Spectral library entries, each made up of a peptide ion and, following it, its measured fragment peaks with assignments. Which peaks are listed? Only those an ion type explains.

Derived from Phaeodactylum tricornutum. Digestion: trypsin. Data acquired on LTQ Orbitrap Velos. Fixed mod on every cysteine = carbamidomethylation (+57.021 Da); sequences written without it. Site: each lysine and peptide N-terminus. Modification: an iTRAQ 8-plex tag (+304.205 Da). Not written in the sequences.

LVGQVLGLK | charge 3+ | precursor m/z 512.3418
101.071 (46) imm. Q
129.102 (17) int(VG-28)
143.117 (67) int(LG-28)
157.097 (31) int(VG)
171.113 (43) int(LG)
185.164 (27) int(VL-28)
186.087 (112) int(GQ)
213.159 (21) int(VL)
270.180 (17) int(VLG)
282.703 (43) y2^2
285.156 (75) int(VGQ)
305.210 (77) intact tag
367.756 (18) y4^2
390.299 (37) a1
417.292 (21) y5^2
418.293 (396) b1
451.315 (528) y1
489.366 (20) a2
517.362 (352) b2
564.399 (163) y2
574.383 (173) b3
621.421 (785) y3
674.448 (97) a4
702.441 (999) b4
734.504 (258) y4
773.515 (64) a5
784.489 (21) b5-17
801.510 (475) b5
833.574 (33) y5
914.594 (32) b6
971.616 (97) b7
How sure: 0.99

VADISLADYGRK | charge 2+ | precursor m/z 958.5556
136.075 (94) imm. Y
201.123 (24) int(IS)
305.210 (262) intact tag
376.283 (166) a1
387.187 (25) int(ADIS)
404.278 (736) b1
447.319 (27) a2
451.316 (258) y1
475.315 (189) b2
590.342 (634) b3
607.415 (31) y2
647.412 (61) y3-17
663.885 (32) y9^2
664.443 (60) y3
703.423 (95) b4
772.448 (34) b5-18
790.458 (75) b5
810.477 (155) y4-17
827.501 (999) y4
885.533 (26) b6-18
925.506 (67) y5-17
942.515 (77) y5
974.583 (37) b7
1013.567 (133) y6
1089.614 (70) b8
1126.655 (111) y7
1196.649 (55) y8-17
1213.684 (222) y8
1309.744 (48) y9-17
1326.764 (398) y9
1423.791 (30) y10-18
1424.762 (24) y10-17
1441.794 (172) y10
1494.818 (38) y11-18
1495.804 (46) y11-17
1512.826 (461) y11
How sure: 0.99

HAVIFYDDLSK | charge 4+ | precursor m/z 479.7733
110.071 (44) imm. H
136.076 (294) imm. Y
171.113 (28) int(AV)
201.124 (60) int(LS)
221.638 (152) b1^2
226.163 (26) y1^2
229.118 (89) int(DL)
231.062 (28) int(DD)
233.165 (40) int(IF-28)
257.157 (314) b2^2
260.673 (22) y2-18^2
261.159 (59) int(IF)
269.678 (173) y2^2
279.096 (51) int(YD)
283.144 (103) int(FY-28)
305.210 (99) intact tag
306.691 (503) b3^2
311.137 (50) int(FY)
360.228 (17) int(VIF)
363.233 (667) b4^2
374.729 (25) y4-18^2
394.124 (99) int(YDD)
426.165 (83) int(FYD)
436.767 (415) b5^2
442.269 (122) b1
451.315 (525) y1
513.306 (145) b2
518.298 (58) b6^2
538.347 (999) y2
541.194 (153) int(FYDD)
575.813 (210) b7^2
584.377 (24) a3
587.304 (22) y7-18^2
612.374 (297) b3
633.326 (723) b8^2
689.867 (52) b9^2
725.458 (288) b4
748.450 (31) y4-18
863.478 (34) y5-18
872.526 (127) b5
1265.639 (57) b8
How sure: 0.99

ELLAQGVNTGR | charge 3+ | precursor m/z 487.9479
101.071 (116) imm. Q
112.087 (41) imm. R-17
129.102 (88) int(GV-28)
157.097 (91) int(GV)
175.119 (178) y1
186.087 (45) int(QG)
200.103 (91) int(AQ)
216.098 (27) int(NT)
232.140 (91) y2
315.178 (58) y3-18
333.188 (94) y3
357.188 (92) y7-18^2
406.257 (33) a1
429.220 (40) y4-18
430.203 (43) y4-17
434.252 (579) b1
447.231 (296) y4
519.340 (125) a2
547.335 (999) b2
586.291 (31) y6-17
603.320 (724) y6
632.428 (61) a3
660.419 (477) b3
714.351 (183) y7-17
731.377 (394) y7
785.391 (77) y8-17
802.416 (405) y8
859.514 (50) b5
916.547 (58) b6
How sure: 0.99

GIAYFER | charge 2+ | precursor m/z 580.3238
102.055 (57) imm. E
112.087 (141) imm. R-17
136.076 (652) imm. Y
158.092 (194) y1-17
175.119 (999) y1
287.135 (157) y2-17
304.162 (59) y2
362.231 (439) b1
434.202 (246) y3-17
447.318 (143) a2
451.231 (83) y3
475.315 (317) b2
518.362 (33) a3
546.352 (519) b3
597.260 (36) y4-17
614.297 (113) y4
668.306 (41) y5-17
681.422 (94) a4
685.331 (190) y5
709.415 (183) b4
798.408 (58) y6
How sure: 0.99